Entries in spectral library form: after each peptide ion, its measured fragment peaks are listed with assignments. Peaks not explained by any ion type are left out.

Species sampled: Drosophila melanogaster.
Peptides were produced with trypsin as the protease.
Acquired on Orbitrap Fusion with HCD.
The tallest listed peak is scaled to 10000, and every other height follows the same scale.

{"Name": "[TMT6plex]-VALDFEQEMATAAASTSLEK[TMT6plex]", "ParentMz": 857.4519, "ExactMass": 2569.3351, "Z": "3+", "m_z": [120.08, 155.08, 173.09, 226.12, 230.11, 230.17, 240.10, 244.13, 258.11, 277.12, 329.24, 376.28, 387.15, 400.27, 487.31, 505.32, 513.36, 618.40, 628.39, 705.43, 775.46, 806.48, 876.50, 893.51, 904.50, 964.55, 1004.56, 1032.55, 1035.59, 1133.60, 1161.60, 1292.64, 1363.68], "int": [4019, 883, 1354, 736, 714, 3230, 2040, 995, 5552, 1169, 1000, 4392, 769, 1404, 661, 5205, 2281, 3027, 10000, 3950, 8491, 2188, 997, 2842, 9756, 3032, 695, 3274, 2006, 749, 6528, 1516, 649], "label": ["Imm-F", "internal-AT-H2O", "internal-AT", "internal-ATA-H2O", "internal-AAS", "intact tag", "internal-EQ-H2O", "internal-ATA", "internal-EQ", "internal-FE", "b1", "y1", "internal-EQE", "b2", "y2-H2O", "y2", "b3", "y3", "b4", "y4", "b5", "y5", "a6", "y6", "b6", "y7", "a7", "b7", "y8", "a8", "b8", "b9", "b10"]}
Conf.: almost certain